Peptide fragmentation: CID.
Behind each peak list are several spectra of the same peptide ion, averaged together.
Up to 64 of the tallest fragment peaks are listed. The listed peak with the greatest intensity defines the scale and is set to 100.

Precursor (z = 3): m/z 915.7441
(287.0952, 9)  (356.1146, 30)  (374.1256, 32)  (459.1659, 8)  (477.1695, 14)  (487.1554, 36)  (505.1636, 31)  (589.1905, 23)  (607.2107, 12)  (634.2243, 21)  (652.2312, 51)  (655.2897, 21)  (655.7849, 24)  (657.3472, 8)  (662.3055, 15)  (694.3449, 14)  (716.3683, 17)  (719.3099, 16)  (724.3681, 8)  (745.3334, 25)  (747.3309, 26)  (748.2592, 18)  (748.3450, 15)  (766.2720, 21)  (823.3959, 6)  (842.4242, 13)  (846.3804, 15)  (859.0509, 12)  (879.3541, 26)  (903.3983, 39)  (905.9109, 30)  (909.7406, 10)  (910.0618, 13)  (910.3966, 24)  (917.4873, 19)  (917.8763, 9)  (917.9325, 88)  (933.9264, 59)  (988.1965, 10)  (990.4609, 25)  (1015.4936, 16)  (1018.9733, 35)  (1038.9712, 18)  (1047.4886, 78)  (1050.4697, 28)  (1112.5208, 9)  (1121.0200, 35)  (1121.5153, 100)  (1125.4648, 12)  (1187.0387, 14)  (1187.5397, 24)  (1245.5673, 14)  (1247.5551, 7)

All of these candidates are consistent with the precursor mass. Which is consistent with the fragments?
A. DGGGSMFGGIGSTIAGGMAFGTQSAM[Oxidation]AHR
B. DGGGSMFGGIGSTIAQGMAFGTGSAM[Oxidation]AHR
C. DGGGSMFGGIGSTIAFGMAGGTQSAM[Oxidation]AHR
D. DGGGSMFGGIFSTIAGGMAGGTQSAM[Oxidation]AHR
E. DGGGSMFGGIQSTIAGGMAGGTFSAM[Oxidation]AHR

Chosen: B (DGGGSMFGGIGSTIAQGMAFGTGSAM[Oxidation]AHR). Looking at matched b and y ions, we get 14 for A, 18 for B, 12 for C, 11 for D and 15 for E.

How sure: 0.99
Ion assignments:
  1121.5153 y11
  1047.4886 y22^2
  933.9264 y19^2
  652.2312 b7
  903.3983 y9
  487.1554 b6-H2O
  1121.0200 y23^2
  1018.9733 y21^2
  374.1256 b5
  505.1636 b6
  356.1146 b5-H2O
  1050.4697 y10
  879.3541 b10
  990.4609 y20^2
  745.3334 y7
  910.3966 parent-NH3^3+i
  655.7849 y13^2+i
  766.2720 b9
  655.2897 y13^2
  634.2243 b7-H2O
  1038.9712 y22-NH3^2
  748.2592 b9-H2O
  1015.4936 y22-CH4SO^2
  719.3099 y14^2
  846.3804 y8
  477.1695 a6
  1245.5673 y13-CH4SO
  910.0618 parent-NH3^3
  909.7406 parent-H2O^3
  287.0952 b4